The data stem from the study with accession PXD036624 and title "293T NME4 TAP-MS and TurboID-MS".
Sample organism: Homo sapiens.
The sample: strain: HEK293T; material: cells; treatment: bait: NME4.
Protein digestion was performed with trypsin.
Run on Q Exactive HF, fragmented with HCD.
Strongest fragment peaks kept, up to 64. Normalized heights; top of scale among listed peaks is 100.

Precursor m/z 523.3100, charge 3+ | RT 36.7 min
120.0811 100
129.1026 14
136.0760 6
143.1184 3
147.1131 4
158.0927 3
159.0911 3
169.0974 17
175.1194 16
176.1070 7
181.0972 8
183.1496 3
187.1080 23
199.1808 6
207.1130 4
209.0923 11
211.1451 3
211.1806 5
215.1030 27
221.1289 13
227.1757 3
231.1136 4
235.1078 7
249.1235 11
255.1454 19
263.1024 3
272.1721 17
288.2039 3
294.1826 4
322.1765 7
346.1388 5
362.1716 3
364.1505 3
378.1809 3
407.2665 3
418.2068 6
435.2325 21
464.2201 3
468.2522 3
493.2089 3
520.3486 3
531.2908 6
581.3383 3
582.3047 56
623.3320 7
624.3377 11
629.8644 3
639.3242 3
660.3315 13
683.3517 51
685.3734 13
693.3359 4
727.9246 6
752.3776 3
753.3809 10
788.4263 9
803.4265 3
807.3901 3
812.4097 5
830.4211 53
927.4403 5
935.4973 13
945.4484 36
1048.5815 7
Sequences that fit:
  ILT(-h2o)PIIFKEENLR, fairly confident, 90%
Modified residues: dehydration on T3
Calculated monoisotopic mass: 1566.9134 Da
Precursor mass error: -3.3 ppm
Bond coverage: 11 of 12
Source protein: Small ribosomal subunit protein mS22 (MRPS22, P82650)
Residues: 204-216
Species: Homo sapiens
Measured neutral mass: 1566.908 Da
Fragment matches:
120.0811 100 immonium F
129.1026 14 none
136.0760 6 none
143.1184 3 none
147.1131 4 none
158.0927 3 y1-NH3
159.0911 3 none
169.0974 17 none
175.1194 16 y1
176.1070 7 none
181.0972 8 none
183.1496 3 none
187.1080 23 none
199.1808 6 a2
207.1130 4 none
209.0923 11 none
211.1451 3 none
211.1806 5 none
215.1030 27 none
221.1289 13 none
227.1757 3 b2
231.1136 4 none
235.1078 7 none
249.1235 11 none
255.1454 19 none
263.1024 3 none
272.1721 17 none
288.2039 3 y2
294.1826 4 int. LT(-h2o)P
322.1765 7 none
346.1388 5 none
362.1716 3 none
364.1505 3 none
378.1809 3 none
407.2665 3 b4
418.2068 6 none
435.2325 21 none
464.2201 3 none
468.2522 3 y7(2+)
493.2089 3 none
520.3486 3 b5
531.2908 6 y4
581.3383 3 y9(2+)
582.3047 56 none
623.3320 7 none
624.3377 11 none
629.8644 3 y10(2+)
639.3242 3 none
660.3315 13 y5
683.3517 51 none
685.3734 13 none
693.3359 4 none
727.9246 6 y12(2+)
752.3776 3 none
753.3809 10 none
788.4263 9 y6
803.4265 3 none
807.3901 3 none
812.4097 5 none
830.4211 53 none
927.4403 5 none
935.4973 13 y7
945.4484 36 none
1048.5815 7 y8